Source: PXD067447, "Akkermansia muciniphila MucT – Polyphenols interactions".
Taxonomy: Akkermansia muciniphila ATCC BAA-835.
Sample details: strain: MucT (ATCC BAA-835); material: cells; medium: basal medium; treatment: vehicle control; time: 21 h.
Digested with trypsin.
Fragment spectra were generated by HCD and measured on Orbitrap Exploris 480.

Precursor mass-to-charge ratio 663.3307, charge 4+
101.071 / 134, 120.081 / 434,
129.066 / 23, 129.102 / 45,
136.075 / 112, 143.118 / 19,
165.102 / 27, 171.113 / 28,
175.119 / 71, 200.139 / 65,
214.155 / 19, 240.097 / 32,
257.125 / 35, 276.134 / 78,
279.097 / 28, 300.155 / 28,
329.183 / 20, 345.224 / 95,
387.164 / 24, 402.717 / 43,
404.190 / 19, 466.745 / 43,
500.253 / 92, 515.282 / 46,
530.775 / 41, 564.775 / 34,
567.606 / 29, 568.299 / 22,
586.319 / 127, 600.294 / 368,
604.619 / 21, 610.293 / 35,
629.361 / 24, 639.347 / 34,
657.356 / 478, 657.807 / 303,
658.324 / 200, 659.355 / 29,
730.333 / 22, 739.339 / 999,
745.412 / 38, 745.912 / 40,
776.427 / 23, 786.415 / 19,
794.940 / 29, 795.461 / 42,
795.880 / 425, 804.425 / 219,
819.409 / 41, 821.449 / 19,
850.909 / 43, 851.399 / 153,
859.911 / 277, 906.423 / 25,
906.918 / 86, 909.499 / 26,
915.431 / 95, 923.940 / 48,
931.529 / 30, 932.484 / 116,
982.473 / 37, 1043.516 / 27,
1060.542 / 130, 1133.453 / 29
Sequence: KGESLAAFQQIYDAEYGYRDVAR
Certainty: 99%
Chemical formula: C118H176N32O38
Calculated mass: 2649.2823 Da
Explained intensity: 85%
Cleavages seen: 13 of 22
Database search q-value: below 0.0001
Observed mass: 2649.294 Da
Annotation:
101.071 / 134 (Imm-Q), 120.081 / 434 (Imm-F),
129.066 / 23 (unknown), 129.102 / 45 (unknown),
136.075 / 112 (Imm-Y), 143.118 / 19 (int VA-CO),
165.102 / 27 (unknown), 171.113 / 28 (int VA),
175.119 / 71 (y1), 200.139 / 65 (unknown),
214.155 / 19 (unknown), 240.097 / 32 (unknown),
257.125 / 35 (int QQ), 276.134 / 78 (int FQ),
279.097 / 28 (int YD), 300.155 / 28 (unknown),
329.183 / 20 (b7++), 345.224 / 95 (y3),
387.164 / 24 (unknown), 402.717 / 43 (b8++),
404.190 / 19 (int FQQ), 466.745 / 43 (b9++),
500.253 / 92 (y8++), 515.282 / 46 (b5),
530.775 / 41 (b10++), 564.775 / 34 (y9++),
567.606 / 29 (unknown), 568.299 / 22 (unknown),
586.319 / 127 (b6), 600.294 / 368 (y10++),
604.619 / 21 (unknown), 610.293 / 35 (unknown),
629.361 / 24 (a7), 639.347 / 34 (b7-H2O),
657.356 / 478 (b7), 657.807 / 303 (y11++),
658.324 / 200 (unknown), 659.355 / 29 (unknown),
730.333 / 22 (y12-H2O++), 739.339 / 999 (y12++),
745.412 / 38 (unknown), 745.912 / 40 (unknown),
776.427 / 23 (a8), 786.415 / 19 (b8-H2O),
794.940 / 29 (unknown), 795.461 / 42 (unknown),
795.880 / 425 (y13++), 804.425 / 219 (b8),
819.409 / 41 (y7-NH3), 821.449 / 19 (unknown),
850.909 / 43 (y14-H2O++), 851.399 / 153 (y14-NH3++),
859.911 / 277 (y14++), 906.423 / 25 (unknown),
906.918 / 86 (unknown), 909.499 / 26 (unknown),
915.431 / 95 (y15-NH3++), 923.940 / 48 (y15++),
931.529 / 30 (unknown), 932.484 / 116 (b9),
982.473 / 37 (y8-NH3), 1043.516 / 27 (b10-NH3),
1060.542 / 130 (b10), 1133.453 / 29 (unknown)